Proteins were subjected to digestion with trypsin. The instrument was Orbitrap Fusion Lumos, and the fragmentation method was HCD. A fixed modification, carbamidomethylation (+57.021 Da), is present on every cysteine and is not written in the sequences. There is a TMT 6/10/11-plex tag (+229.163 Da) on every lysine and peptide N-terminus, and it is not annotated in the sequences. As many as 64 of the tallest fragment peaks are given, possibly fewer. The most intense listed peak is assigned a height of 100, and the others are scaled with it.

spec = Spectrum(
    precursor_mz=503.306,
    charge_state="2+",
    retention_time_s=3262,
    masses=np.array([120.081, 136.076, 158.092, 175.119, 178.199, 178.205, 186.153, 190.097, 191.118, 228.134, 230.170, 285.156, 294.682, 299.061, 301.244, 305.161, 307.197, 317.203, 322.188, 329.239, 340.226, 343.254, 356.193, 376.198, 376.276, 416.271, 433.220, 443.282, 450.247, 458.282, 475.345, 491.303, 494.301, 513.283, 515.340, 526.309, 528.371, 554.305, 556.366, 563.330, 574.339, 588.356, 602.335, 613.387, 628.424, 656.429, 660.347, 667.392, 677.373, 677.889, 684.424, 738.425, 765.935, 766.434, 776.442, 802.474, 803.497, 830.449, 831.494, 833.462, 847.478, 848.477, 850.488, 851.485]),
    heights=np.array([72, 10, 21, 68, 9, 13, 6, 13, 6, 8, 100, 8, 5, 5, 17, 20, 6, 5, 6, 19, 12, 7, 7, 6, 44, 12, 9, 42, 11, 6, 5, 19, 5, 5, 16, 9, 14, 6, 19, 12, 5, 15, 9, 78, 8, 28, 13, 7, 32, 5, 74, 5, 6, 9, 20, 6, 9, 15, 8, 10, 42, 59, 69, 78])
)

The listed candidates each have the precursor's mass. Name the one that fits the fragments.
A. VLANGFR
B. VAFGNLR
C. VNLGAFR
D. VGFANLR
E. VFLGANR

Answer: C
Matched ions (b and y): 6 for A, 4 for B, 11 for C, 4 for D and 4 for E.

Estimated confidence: almost certain
Fragment matches: 175.119 -> y(1), 322.188 -> y(2), 450.247 -> y(4), 563.330 -> y(5), 677.373 -> y(6), 329.239 -> b(1), 443.282 -> b(2), 556.366 -> b(3), 613.387 -> b(4), 684.424 -> b(5), 831.494 -> b(6), 158.092 -> y(1)-NH3, 305.161 -> y(2)-NH3, 376.198 -> y(3)-NH3, 433.220 -> y(4)-NH3, 660.347 -> y(6)-NH3, 667.392 -> b(5)-NH3, 301.244 -> a(1), 528.371 -> a(3), 656.429 -> a(5), 803.497 -> a(6), 494.301 -> precursor-H2O^2+, 228.134 -> internal NL, 285.156 -> internal NLG, 356.193 -> internal NLGA, 120.081 -> imm(F), 230.170 -> tag ion